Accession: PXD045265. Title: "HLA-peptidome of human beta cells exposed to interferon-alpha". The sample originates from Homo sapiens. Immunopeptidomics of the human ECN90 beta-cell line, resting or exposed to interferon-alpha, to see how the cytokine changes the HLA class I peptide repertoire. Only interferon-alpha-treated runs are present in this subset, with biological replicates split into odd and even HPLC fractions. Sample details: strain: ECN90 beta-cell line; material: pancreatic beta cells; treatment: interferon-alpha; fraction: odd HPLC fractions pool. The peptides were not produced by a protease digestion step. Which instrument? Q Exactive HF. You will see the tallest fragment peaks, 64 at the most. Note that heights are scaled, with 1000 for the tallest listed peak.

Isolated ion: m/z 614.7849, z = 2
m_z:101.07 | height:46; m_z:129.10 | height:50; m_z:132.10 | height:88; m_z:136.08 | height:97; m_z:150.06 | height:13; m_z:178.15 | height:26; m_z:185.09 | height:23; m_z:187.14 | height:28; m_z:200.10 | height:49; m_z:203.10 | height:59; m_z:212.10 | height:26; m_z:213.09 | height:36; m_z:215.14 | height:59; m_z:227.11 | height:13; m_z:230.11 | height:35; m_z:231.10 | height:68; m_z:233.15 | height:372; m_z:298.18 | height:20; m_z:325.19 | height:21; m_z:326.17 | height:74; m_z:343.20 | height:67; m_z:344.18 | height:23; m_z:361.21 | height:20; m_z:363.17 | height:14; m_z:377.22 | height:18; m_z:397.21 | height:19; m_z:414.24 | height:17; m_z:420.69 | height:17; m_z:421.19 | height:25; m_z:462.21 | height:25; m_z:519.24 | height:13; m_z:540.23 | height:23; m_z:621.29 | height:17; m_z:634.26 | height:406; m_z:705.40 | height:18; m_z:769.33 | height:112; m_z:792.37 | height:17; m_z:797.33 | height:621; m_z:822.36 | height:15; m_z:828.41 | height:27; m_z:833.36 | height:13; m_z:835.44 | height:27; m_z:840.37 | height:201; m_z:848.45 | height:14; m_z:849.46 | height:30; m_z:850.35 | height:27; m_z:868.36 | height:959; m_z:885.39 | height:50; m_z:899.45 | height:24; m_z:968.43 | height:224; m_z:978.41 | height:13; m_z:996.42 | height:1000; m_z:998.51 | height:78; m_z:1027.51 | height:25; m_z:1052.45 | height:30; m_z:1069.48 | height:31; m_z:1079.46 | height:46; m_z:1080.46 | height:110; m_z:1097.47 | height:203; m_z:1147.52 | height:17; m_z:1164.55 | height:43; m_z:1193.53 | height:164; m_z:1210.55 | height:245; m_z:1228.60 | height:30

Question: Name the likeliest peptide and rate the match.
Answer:
  SRSMGDYAQTL 99%

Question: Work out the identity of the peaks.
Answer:
996.42,b9
868.36,b8
797.33,b7
634.26,b6
233.15,y2
968.43,a9
1097.47,b10
840.37,a8
769.33,a7
136.08,Imm-Y
132.10,y1
343.20,y3-H2O
215.14,y2-H2O
200.10,int. AQ
101.07,Imm-Q
1079.46,b10-H2O
230.11,int. QT
1069.48,a10
850.35,b8-H2O
212.10,int. QT-H2O
462.21,b4
540.23,b10-H2O^2
344.18,y3-NH3
361.21,y3
414.24,y4-H2O
363.17,int. YAQ
227.11,b2-NH3
519.24,b5
978.41,b9-H2O

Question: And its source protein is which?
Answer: Transmembrane protein 209 (TMEM209, Q96SK2), residues 276 to 286.